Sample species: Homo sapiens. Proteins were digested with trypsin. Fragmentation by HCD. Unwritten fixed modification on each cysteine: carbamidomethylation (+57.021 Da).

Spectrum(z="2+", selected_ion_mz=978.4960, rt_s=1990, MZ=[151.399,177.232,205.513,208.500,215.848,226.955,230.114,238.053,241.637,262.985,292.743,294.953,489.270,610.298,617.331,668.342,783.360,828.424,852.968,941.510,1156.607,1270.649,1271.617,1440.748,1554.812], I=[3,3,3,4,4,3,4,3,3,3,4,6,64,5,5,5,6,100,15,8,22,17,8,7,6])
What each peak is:
489.270	y5+
617.331	y7+
828.424	y9+
941.510	y10+
1156.607	y13+
1270.649	y14+
1440.748	y16+
1554.812	y17+
668.342	b7-H2O+
783.360	b8-NH3+
230.114	internal-TQ
Sequences that fit:
#1 TATQNGLNGSALPNGAPASSK [probable]
Mods: none
Theoretical neutral mass: 1954.9708 Da
Protein: Adenylate cyclase type 3 (ADCY3, O60266)
Protein positions: 502-522
Protein's organism: Homo sapiens
Measured neutral mass: 1954.977 Da